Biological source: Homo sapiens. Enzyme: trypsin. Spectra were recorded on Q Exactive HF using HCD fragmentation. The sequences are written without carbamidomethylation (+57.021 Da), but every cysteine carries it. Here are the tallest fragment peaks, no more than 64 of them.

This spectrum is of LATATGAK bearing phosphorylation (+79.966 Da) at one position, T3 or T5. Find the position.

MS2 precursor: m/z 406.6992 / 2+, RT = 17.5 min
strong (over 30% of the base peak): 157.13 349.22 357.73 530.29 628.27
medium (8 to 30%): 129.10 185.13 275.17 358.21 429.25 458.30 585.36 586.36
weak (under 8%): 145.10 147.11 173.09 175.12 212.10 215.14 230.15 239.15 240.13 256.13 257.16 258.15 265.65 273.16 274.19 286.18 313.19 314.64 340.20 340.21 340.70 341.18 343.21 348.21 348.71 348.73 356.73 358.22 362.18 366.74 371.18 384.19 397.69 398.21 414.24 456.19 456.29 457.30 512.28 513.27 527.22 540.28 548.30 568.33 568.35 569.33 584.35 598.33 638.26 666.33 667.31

The peptide is LATAT[Phospho]GAK; the site is T5. It is T5, and not T3, that fits b(3) at 286.18, y(4) at 456.19 and y(5) at 527.22.

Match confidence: confident, 98%
Labelled peaks:
- y(1)-H2O, 129.10
- internal AT-CO, 145.10
- y(1), 147.11
- a(2), 157.13
- internal AT, 173.09
- b(2), 185.13
- y(3)-H2O, 257.16
- y(3)-NH3, 258.15
- y(6)-H3PO4^2, 265.65
- y(3), 275.17
- b(3), 286.18
- y(6)^2, 314.64
- y(4)-H3PO4, 358.21
- prec-H2O^2, 397.69
- y(5)-H3PO4, 429.25
- y(4), 456.19
- y(5), 527.22
- y(6)-H3PO4, 530.29
- y(6), 628.27